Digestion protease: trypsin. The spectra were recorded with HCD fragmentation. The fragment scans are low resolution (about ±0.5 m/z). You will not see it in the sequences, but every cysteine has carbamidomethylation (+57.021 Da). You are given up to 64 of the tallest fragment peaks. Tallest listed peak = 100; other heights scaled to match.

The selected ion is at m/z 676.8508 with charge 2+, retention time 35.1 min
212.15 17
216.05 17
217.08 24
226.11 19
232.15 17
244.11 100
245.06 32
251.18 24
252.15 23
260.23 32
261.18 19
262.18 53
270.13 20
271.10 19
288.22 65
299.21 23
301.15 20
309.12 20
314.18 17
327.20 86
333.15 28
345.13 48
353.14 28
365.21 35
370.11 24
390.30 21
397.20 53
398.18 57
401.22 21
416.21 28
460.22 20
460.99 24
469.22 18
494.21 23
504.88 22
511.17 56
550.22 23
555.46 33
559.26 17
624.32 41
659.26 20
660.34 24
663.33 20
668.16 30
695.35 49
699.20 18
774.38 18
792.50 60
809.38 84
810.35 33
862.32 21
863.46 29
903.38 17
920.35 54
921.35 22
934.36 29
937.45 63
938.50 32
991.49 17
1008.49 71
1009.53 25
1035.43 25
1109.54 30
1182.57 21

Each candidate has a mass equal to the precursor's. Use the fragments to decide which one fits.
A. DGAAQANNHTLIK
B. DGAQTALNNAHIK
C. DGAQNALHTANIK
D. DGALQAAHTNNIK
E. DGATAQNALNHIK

Candidate E. How many b and y ions match? 4 for A, 6 for B, 4 for C, 4 for D and 15 for E.

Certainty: very high
Explained peaks:
| m/z | ion |
|---|---|
| 260.23 | y2 |
| 397.20 | y3 |
| 511.17 | y4 |
| 624.32 | y5 |
| 695.35 | y6 |
| 809.38 | y7 |
| 937.45 | y8 |
| 469.22 | y8++ |
| 1008.49 | y9 |
| 504.88 | y9++ |
| 1109.54 | y10 |
| 555.46 | y10++ |
| 244.11 | b3 |
| 345.13 | b4 |
| 416.21 | b5 |
| 494.21 | y4-NH3 |
| 991.49 | y9-NH3 |
| 226.11 | b3-H2O |
| 398.18 | b5-H2O |
| 216.05 | a3 |
| 810.35 | y7 isotope |
| 938.50 | y8 isotope |
| 1009.53 | y9 isotope |